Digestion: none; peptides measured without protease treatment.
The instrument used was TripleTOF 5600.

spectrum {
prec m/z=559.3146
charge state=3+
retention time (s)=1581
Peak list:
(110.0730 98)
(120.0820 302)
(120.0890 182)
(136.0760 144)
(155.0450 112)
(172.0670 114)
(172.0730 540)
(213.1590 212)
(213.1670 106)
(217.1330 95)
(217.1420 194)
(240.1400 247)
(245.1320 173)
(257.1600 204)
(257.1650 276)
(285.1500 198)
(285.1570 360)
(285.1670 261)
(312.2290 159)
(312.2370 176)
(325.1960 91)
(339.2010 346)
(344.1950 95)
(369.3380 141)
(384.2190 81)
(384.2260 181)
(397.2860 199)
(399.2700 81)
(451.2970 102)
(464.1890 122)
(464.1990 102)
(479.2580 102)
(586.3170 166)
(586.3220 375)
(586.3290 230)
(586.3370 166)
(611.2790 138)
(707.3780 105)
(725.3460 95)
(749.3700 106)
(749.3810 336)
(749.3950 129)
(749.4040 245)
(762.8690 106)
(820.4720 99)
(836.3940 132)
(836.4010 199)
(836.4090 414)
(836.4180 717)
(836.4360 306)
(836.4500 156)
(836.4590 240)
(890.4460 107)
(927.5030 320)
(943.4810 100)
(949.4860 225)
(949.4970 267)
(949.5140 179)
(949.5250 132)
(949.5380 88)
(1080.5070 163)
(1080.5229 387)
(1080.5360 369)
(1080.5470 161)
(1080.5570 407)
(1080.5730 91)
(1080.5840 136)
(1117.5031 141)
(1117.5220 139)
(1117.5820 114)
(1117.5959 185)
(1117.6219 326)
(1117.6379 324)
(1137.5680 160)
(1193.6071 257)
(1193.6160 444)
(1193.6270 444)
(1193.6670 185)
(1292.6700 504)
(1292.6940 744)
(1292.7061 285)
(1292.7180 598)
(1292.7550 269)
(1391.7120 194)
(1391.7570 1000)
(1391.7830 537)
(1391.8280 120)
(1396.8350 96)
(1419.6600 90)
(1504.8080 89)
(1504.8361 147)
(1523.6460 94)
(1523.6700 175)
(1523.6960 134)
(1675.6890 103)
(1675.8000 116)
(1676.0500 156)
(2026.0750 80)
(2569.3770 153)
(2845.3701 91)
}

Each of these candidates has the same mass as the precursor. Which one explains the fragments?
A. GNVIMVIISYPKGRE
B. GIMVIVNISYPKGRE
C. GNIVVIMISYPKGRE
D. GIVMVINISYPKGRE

The peptide is GNIVVIMISYPKGRE (C). Matched b and y ions per candidate: 8 for A, 4 for B, 12 for C and 4 for D.

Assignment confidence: 99%
Annotated peaks:
836.4180  y7
172.0730  b2
1391.7830  y12
1193.6270  y10
285.1570  b3
1292.7061  y11
586.3290  y5
257.1600  a3
384.2260  b4
949.5140  y8
1080.5470  y9
1504.8361  y13
136.0760  imm Y
749.3950  y6
155.0450  b2-NH3